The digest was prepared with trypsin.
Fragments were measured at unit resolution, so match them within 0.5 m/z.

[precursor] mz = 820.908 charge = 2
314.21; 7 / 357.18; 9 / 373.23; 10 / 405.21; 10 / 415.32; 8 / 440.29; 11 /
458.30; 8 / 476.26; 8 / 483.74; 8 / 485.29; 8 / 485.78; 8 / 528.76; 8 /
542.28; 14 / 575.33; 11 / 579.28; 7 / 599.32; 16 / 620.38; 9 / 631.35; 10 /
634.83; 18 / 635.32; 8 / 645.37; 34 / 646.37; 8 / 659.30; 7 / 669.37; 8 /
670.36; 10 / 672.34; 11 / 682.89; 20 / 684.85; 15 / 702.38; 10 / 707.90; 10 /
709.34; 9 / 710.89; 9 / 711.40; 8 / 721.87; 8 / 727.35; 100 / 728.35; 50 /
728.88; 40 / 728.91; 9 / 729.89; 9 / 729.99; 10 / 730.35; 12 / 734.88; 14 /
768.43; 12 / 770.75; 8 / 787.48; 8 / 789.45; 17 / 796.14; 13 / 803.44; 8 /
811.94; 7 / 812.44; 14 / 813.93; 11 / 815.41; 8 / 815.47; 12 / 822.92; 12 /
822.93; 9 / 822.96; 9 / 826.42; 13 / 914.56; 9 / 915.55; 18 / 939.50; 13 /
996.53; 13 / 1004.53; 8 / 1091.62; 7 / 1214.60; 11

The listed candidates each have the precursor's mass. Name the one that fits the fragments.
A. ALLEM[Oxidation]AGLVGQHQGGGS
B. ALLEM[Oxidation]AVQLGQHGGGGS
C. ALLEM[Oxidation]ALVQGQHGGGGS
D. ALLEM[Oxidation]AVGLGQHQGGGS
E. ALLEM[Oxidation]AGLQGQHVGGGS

ALLEM[Oxidation]AGLVGQHQGGGS, choice A.

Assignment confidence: firm
Ions assigned:
405.21: y(5)
542.28: y(6)
645.37: b(6)
646.37: b(6) isotope
670.36: y(7)
672.34: y(14)++
702.38: b(7)
709.34: y(8)-H2O
727.35: y(8)
728.35: y(8) isotope
728.88: y(15)++
787.48: a(8)
811.94: p-H2O++
815.47: b(8)
826.42: y(9)
914.56: b(9)
939.50: y(10)
996.53: y(11)
1214.60: y(13)